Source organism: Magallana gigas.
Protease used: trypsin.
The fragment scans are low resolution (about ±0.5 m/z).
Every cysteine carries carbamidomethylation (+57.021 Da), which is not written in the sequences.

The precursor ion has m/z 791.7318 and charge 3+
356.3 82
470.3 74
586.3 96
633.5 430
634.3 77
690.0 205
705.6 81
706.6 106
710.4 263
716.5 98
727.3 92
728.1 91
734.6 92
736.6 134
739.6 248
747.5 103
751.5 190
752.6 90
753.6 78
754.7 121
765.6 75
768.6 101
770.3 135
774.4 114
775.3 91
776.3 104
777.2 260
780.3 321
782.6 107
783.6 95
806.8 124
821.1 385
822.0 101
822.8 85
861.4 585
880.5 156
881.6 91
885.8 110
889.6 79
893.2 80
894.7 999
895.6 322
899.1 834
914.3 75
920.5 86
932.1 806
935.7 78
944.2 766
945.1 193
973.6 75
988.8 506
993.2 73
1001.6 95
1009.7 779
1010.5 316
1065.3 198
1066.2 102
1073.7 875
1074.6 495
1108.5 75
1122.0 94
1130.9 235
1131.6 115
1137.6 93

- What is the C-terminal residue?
  The residue is lysine (K).

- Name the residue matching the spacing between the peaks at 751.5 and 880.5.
  The interval measures 129.0 and matches glutamate (E), residue mass 129.0.

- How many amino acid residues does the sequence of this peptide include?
  20 residues.

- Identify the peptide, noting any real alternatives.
  1. INQMVFYVLKEQETAMTAEK, probability 99%

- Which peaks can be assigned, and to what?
  751.5 [y7], 880.5 [y8], 1137.6 [y10], 633.5 [y11++], 690.0 [y12++], 739.6 [y13++], 821.1 [y14++], 894.7 [y15++], 944.2 [y16++], 1009.7 [y17++], 1073.7 [y18++], 1130.9 [y19++], 356.3 [b3], 586.3 [b5], 1108.5 [b9], 747.5 [b12++], 470.3 [b4-NH3], 752.6 [y7 isotope], 881.6 [y8 isotope]

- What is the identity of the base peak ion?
  The peak at m/z 894.7 comes from y15++, that is, the last 15 residues (FYVLKEQETAMTAEK), charge 2+.